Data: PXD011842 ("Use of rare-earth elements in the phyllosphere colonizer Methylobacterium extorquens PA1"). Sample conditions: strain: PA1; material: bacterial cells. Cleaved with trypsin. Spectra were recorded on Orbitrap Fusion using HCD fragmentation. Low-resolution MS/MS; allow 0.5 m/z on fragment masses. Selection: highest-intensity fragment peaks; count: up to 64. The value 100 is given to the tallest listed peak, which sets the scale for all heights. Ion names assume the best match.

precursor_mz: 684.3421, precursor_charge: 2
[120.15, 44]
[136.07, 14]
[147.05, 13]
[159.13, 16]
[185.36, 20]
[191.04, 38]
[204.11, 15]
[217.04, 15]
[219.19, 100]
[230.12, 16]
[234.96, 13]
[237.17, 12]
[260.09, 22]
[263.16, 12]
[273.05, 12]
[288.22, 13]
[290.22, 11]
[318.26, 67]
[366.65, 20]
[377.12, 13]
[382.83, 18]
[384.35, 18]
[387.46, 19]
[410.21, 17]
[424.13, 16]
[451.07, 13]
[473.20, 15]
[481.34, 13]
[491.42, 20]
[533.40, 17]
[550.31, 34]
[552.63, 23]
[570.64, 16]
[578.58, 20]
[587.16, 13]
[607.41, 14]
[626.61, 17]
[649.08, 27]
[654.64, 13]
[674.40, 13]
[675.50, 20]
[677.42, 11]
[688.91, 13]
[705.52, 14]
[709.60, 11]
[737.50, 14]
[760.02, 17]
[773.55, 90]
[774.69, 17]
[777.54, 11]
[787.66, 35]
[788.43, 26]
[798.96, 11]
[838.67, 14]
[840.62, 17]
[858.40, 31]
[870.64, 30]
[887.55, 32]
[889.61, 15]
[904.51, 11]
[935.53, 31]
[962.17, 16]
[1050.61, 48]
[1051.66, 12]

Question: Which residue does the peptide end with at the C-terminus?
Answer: K (lysine).

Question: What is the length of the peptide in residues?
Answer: Residue count: 12.

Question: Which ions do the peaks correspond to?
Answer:
ion	m/z
y2	204.11
y4	491.42
y7	773.55
y7^2+	387.46
y8	887.55
y9	1050.61
b2	219.19
b3	318.26
b4	481.34
b6-H2O	674.40
a3	290.22
imm. Y	136.07
imm. W	159.13
y7 iso1	774.69
y9 iso1	1051.66

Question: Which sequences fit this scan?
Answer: FAVYNPANTWGK
Probability: 0.99
Could also be: none

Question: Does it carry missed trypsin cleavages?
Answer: Count: 0.

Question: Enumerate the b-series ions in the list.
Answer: b2, b3 and b4.

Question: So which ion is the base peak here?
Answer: What appears at m/z 219.19 is b2, namely the first 2 residues (FA), charge 1+.

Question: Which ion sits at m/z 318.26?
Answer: m/z 318.26 is labelled b3, which refers to the first 3 residues (FAV), charge 1+.